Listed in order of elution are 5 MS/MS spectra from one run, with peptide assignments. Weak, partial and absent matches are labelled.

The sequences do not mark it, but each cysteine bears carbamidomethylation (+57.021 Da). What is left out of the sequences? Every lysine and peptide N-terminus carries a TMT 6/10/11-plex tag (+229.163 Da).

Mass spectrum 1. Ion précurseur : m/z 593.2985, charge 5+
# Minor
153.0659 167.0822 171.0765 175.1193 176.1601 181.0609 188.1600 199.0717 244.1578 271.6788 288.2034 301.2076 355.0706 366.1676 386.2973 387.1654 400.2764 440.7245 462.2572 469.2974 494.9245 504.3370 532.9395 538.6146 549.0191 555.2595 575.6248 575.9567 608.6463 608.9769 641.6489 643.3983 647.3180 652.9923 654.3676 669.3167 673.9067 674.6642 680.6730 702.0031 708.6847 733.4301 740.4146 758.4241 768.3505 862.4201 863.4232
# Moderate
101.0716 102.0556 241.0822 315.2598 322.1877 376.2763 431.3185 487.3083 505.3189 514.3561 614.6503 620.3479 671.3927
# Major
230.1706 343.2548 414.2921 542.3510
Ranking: unidentified

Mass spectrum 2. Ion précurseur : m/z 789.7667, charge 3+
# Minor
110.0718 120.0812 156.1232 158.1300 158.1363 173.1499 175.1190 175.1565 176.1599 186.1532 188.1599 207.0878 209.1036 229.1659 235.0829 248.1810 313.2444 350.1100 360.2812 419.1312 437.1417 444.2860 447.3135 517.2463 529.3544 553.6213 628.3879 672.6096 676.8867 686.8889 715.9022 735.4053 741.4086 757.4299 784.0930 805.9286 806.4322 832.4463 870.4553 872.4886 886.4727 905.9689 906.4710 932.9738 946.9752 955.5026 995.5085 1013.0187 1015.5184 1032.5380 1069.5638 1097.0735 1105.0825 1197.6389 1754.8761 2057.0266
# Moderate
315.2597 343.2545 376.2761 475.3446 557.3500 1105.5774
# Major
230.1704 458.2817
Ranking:
* IDVAEEEKYD[-18.0106]MEVK [moderate, 75%]
* IDVAEEEKYDME[-18.0106]VK [very low, 10%]
Marked peaks (best match):
230.17  tag ion
315.26  a1
343.25  b1
376.28  y1
458.28  b2
475.34  y2
529.35  a3
557.35  b3
628.39  b4
676.89  y7^2
686.89  b8^2
741.41  y8^2
757.43  b5
784.09  prec-NH3^3
805.93  y9^2
806.43  y9^2+i
832.45  y5
870.46  y10^2
886.47  b6
905.97  y11^2
906.47  y11^2+i
946.98  b12^2
955.50  y12^2
995.51  y6
1013.02  y13^2
1015.52  b7

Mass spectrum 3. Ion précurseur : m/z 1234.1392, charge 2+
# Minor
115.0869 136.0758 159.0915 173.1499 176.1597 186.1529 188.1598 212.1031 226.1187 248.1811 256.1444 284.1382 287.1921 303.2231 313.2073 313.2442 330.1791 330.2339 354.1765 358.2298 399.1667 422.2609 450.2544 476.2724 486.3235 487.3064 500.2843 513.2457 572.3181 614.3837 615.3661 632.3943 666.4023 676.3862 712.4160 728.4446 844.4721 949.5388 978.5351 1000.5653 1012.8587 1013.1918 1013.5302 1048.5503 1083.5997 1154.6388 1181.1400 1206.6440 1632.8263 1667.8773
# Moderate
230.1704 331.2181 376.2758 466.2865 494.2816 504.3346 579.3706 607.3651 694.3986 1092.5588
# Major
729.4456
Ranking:
* TYISPWDRAM[+15.9949]GVDPQQK isolated at M+1 [high, 90%]
Modifications: oxidation on M10 | Backbone bonds with an ion: 11 of 16
Marked peaks:
136.08  Imm-Y
159.09  Imm-W
226.12  internal PQ
230.17  tag ion
256.14  internal PW-CO
284.14  internal PW
303.22  a1
331.22  b1
354.18  internal PQQ
376.28  y1
399.17  internal PWD
466.29  a2
476.27  b2-H2O
486.32  y2-H2O
487.31  y2-NH3
494.28  b2
504.33  y2
579.37  a3
607.37  b3
614.38  y3-H2O
615.37  y3-NH3
632.39  y3
666.40  a4
676.39  b4-H2O
694.40  b4
712.42  y4-NH3
729.45  y4
844.47  y5
1000.57  y7
1083.60  y8-CH4SO
1092.56  b7
1154.64  y9-CH4SO

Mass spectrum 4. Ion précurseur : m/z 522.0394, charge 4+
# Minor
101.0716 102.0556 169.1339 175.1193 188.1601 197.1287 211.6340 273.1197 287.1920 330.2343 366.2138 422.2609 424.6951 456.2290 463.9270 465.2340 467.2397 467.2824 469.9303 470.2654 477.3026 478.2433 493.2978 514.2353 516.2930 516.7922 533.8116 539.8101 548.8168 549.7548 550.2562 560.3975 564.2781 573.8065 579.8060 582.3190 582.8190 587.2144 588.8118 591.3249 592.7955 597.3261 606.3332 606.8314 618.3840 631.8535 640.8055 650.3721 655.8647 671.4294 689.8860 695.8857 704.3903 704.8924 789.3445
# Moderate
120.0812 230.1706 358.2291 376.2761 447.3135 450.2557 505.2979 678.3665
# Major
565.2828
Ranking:
* GYDLPVDAISVQLAK, carrying a calcium ion in place of two protons (+37.947 Da) at an undetermined site [high, 90%]
Marked peaks:
101.07  Imm-Q
169.13  internal PV-CO
197.13  internal PV
230.17  tag ion
287.19  b1
376.28  y1
422.26  a2
447.31  y2
450.26  b2
560.40  y3
565.28  b3
597.33  y9-H2O^2
606.33  y9^2
606.83  y9^2+i
650.37  a4
655.86  y10^2
671.43  y4-NH3
678.37  b4
704.39  y11^2
704.89  y11^2+i

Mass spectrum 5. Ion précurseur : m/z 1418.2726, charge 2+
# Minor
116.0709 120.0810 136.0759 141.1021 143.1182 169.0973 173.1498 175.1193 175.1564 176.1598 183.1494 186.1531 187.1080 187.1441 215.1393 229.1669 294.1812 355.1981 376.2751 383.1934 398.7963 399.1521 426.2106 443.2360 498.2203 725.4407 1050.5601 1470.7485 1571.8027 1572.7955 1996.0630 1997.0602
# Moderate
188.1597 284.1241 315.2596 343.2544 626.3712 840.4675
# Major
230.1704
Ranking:
* IPADVDPLTITSSLSSD[-18.0106]GVLTVNGPR [very low, 15%]
* IPADVDPLTITSSLSS[-18.0106]DGVLTVNGPR [very low, 5%]
* IPADVDPLTITSSLS[-18.0106]SDGVLTVNGPR [very low, 5%]
* IPADVDPLTITS[-18.0106]SLSSDGVLTVNGPR [very low, 5%]
Marked peaks (best match):
175.12  y1
230.17  tag ion
284.12  internal PAD
315.26  a1
343.25  b1
383.19  internal PADV
426.21  y4-NH3
443.24  y4
498.22  internal PADVD
626.37  b4
725.44  b5
840.47  b6
1470.75  y15
1571.80  y16
1572.80  y16+i
1996.06  y20
1997.06  y20+i

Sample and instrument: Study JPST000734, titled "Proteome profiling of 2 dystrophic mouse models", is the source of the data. Organism: Mus musculus. Conditions of this sample: strain: C57BL/6 background; material: tibialis anterior muscle; health: mixed: healthy and Duchenne muscular dystrophy models; multiplexed genotypes: wild type, mdx, mdx52 (3 mice each); fraction: IEF fraction 25. The protease here was trypsin. Instrument and fragmentation method: Q Exactive, HCD.